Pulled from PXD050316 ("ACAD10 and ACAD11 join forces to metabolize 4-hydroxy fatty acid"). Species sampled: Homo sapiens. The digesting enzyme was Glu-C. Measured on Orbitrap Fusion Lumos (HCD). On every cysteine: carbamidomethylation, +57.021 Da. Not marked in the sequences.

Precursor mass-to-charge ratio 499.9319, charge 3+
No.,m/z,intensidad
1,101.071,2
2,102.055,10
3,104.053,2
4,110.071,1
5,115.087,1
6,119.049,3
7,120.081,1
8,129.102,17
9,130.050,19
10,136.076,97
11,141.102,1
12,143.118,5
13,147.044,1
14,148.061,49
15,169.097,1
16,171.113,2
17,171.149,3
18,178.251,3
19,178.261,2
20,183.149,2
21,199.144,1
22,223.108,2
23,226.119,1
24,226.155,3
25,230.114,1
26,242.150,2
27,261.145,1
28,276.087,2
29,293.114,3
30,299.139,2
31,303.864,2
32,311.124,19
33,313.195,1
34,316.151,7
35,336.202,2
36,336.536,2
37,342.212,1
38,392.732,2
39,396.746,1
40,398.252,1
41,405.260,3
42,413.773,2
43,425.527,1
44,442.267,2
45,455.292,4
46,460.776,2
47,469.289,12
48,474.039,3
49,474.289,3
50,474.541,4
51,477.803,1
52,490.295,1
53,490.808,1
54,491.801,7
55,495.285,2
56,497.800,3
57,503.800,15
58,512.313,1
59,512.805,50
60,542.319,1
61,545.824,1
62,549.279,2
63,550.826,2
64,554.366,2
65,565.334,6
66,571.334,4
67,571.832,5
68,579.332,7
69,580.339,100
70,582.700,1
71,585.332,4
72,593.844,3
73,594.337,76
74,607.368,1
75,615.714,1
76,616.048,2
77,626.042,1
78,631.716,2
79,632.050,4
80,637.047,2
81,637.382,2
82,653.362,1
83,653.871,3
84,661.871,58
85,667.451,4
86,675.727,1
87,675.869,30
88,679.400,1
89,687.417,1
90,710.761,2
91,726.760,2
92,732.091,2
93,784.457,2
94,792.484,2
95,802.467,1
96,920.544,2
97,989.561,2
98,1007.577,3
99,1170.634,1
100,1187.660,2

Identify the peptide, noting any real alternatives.
#1 LQRARALQSYYE, 99%

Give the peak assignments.
immonium Q at 101.071, immonium E at 102.055, y1-H2O+ at 130.050, immonium Y at 136.076, y1+ at 148.061, b2+ at 242.150, y2-H2O+ at 293.114, y2+ at 311.124, b5++ at 313.195, b7-NH3++ at 396.746, b3+ at 398.252, b7++ at 405.260, b8-NH3++ at 460.776, b4+ at 469.289, b9-H2O++ at 503.800, b9++ at 512.805, b10-H2O++ at 585.332, b10++ at 594.337, b11++ at 675.869, b6-NH3+ at 679.400, b7-NH3+ at 792.484, b8-NH3+ at 920.544, b9-NH3+ at 1007.577, b10-NH3+ at 1170.634, b10+ at 1187.660